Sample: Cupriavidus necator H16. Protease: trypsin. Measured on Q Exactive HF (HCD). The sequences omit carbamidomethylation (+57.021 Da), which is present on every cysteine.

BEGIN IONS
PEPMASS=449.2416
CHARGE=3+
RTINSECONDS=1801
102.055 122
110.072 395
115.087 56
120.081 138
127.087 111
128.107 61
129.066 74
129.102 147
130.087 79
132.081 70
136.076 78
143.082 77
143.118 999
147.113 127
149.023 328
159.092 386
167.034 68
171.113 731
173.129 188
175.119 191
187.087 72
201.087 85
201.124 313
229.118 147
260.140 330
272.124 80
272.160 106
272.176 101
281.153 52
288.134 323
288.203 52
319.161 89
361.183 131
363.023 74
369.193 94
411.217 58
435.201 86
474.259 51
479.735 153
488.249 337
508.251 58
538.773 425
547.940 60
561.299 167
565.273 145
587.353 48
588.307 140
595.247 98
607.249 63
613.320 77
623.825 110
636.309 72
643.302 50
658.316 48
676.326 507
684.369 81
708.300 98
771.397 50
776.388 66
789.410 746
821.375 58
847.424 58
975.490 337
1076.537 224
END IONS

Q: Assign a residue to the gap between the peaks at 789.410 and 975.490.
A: That is a gap of 186.080, so it matches tryptophan (W) (residue mass 186.079).

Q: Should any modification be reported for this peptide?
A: Nope.

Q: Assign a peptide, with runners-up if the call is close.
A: VAVTWIDNKGDK
Assignment confidence: 0.99

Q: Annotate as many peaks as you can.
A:
129.102,y1-H2O
130.087,y1-NH3
143.118,a2
147.113,y1
159.092,immonium W
171.113,b2
173.129,internal-VT-CO
201.124,internal-VT
229.118,internal-ID
260.140,internal-TW-CO
272.160,internal-AVT
281.153,y5²⁺
288.134,internal-TW
319.161,y3
479.735,y8-NH3²⁺
488.249,y8²⁺
538.773,y9²⁺
561.299,y5
588.307,y10²⁺
623.825,y11²⁺
658.316,y6-H2O
676.326,y6
771.397,y7-H2O
789.410,y7
975.490,y8
1076.537,y9

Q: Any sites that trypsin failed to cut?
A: Yes, 1; the enzyme did not cut after K9.

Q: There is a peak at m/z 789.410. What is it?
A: The peak at m/z 789.410 comes from y7, that is, the last 7 residues (IDNKGDK), charge 1+.